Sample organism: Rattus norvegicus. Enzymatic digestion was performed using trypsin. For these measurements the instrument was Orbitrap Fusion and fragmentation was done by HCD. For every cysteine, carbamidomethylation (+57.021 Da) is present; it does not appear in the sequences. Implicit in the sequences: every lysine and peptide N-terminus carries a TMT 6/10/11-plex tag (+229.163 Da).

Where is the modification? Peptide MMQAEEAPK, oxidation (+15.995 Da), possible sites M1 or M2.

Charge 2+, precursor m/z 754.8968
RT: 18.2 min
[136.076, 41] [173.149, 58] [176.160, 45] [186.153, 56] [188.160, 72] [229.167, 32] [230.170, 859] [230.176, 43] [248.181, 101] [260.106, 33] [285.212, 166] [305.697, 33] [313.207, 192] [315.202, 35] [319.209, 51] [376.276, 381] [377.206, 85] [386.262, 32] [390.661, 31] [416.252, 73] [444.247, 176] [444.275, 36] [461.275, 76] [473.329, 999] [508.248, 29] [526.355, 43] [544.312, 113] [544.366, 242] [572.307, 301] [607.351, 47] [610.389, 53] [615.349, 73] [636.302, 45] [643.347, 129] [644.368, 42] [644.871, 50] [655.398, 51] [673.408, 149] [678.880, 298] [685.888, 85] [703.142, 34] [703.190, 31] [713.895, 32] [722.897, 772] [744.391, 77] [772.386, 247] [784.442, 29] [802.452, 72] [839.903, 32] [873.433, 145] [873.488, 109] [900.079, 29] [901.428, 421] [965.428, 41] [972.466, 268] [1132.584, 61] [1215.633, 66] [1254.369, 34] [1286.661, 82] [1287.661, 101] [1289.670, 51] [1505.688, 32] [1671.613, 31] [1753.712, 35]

It sits on M1: M[Oxidation]MQAEEAPK. A fit to b1 at 377.206 and y8 at 1132.584 is obtained with M1 and not with M2.

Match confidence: confident
Explained peaks: tag ion (230.170), y1 (376.276), b1 (377.206), b2-CH4SO (444.247), y2 (473.329), b2 (508.248), y3-H2O (526.355), y3 (544.366), b3-CH4SO (572.307), b3 (636.302), b4-CH4SO (643.347), y4-H2O (655.398), y4 (673.408), parent-CH4SO²⁺ (722.897), b5-CH4SO (772.386), y5-H2O (784.442), y5 (802.452), y6 (873.488), b6-CH4SO (901.428), b6 (965.428), b7-CH4SO (972.466), y8 (1132.584)